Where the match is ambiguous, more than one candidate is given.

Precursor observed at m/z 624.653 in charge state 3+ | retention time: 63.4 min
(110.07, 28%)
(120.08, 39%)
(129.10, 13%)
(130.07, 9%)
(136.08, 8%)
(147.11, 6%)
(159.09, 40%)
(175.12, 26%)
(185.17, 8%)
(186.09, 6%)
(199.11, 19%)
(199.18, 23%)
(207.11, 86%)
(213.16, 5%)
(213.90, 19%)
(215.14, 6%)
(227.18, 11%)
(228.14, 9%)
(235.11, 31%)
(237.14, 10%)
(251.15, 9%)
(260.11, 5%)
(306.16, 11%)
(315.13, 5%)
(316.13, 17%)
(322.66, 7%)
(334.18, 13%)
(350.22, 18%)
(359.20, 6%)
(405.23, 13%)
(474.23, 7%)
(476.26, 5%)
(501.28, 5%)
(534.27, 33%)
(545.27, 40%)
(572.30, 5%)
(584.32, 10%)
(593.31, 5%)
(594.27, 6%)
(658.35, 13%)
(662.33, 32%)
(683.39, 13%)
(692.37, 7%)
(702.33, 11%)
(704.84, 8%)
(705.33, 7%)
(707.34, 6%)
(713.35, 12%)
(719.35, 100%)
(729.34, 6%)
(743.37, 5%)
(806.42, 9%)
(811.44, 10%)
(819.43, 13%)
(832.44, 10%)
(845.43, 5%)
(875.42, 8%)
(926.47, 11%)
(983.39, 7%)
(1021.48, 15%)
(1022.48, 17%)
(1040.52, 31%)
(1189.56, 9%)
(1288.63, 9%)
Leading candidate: SFVIHVQDNLGQEVMR
Reliability: 99%
Chemical formula: C81H130N24O25S | Monoisotopic mass: 1870.9360 Da | Intensity explained: 64% | Bond coverage: 14 of 15
Peak labels:
- y6, 719.35
- a2, 207.11
- imm. F, 120.08
- y4, 534.27
- y5, 662.33
- b9, 1040.52
- b2, 235.11
- imm. H, 110.07
- y1, 175.12
- internal VIH, 350.22
- b6, 683.39
- y14(2+), 819.43
- y3, 405.23
- b3, 334.18
- y12(2+), 713.35
- b8, 926.47
- y6-NH3, 702.33
- y2, 306.16
- y7, 832.44
- internal HV, 237.14
- b7, 811.44
- b5, 584.32
- internal VQ, 228.14
- y11, 1288.63
- internal IH, 251.15
- y10, 1189.56
- y12-NH3(2+), 704.84
- internal VI-CO, 185.17
- y5-H2O(2+), 322.66
- internal GQ, 186.09
- internal GQE, 315.13
- internal VI, 213.16

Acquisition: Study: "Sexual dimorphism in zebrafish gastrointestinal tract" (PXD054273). The sample comes from Danio rerio. Sample conditions: material: gastrointestinal tract. The protein sample was treated with trypsin for digestion. Instrument: Q Exactive HF, HCD.